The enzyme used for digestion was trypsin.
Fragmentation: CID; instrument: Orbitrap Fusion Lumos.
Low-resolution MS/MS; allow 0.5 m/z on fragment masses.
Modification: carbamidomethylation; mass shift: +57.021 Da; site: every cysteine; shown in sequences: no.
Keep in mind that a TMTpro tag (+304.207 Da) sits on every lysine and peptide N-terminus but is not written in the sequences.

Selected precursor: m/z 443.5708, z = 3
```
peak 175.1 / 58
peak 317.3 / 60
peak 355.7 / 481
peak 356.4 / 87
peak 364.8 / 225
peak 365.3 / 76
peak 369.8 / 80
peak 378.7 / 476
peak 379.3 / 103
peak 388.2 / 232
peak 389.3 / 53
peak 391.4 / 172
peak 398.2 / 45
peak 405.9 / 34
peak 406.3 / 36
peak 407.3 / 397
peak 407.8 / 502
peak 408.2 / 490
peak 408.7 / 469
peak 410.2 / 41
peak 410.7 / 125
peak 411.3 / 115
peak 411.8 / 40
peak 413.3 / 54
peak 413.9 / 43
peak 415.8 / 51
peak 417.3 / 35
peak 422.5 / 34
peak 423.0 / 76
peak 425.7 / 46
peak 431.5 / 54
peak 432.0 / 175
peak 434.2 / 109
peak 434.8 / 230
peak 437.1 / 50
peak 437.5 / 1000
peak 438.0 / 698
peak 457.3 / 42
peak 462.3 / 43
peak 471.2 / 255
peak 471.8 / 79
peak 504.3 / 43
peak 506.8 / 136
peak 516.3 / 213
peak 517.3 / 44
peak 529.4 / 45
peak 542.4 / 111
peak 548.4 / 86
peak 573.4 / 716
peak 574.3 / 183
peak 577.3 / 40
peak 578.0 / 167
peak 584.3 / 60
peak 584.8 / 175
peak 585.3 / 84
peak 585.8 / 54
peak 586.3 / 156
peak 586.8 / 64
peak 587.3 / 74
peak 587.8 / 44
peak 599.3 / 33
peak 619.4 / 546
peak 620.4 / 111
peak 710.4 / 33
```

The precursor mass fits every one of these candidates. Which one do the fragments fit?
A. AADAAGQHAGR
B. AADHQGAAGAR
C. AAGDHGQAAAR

Pick C, AAGDHGQAAAR.

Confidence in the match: 0.99
Interpreted peaks: 175.1 y1 | 317.3 y3 | 388.2 y4 | 516.3 y5 | 573.4 y6 | 710.4 y7 | 355.7 y7^2 | 413.3 y8^2 | 504.3 b3 | 619.4 b4 | 378.7 b5^2 | 407.3 b6^2 | 471.2 b7^2 | 506.8 b8^2 | 542.4 b9^2 | 578.0 b10^2 | 437.5 precursor-H2O^3 | 389.3 y4 13C | 517.3 y5 13C | 574.3 y6 13C | 620.4 b4 13C